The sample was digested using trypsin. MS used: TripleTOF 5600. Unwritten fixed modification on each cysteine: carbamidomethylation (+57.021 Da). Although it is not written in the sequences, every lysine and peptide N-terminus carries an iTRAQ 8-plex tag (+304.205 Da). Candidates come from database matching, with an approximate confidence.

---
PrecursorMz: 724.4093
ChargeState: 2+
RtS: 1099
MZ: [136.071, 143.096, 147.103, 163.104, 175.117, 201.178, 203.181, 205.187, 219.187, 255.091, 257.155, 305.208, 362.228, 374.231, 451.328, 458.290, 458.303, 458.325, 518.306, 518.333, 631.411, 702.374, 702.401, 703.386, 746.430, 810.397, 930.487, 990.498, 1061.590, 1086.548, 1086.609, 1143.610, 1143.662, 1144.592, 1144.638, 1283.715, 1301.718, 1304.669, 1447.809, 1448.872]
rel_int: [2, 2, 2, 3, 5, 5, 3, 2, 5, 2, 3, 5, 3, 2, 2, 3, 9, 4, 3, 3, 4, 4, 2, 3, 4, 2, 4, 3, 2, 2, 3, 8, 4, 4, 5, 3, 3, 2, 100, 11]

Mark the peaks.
{"y1": 175.117, "y4": 458.303, "y6": 702.374, "y8": 930.487, "b1": 362.228, "b3": 518.333, "b4": 631.411, "b5": 746.430, "b7": 990.498, "y2-NH3": 257.155, "tag ion": 305.208}

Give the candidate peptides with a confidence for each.
GGVIDEDALVR 0.99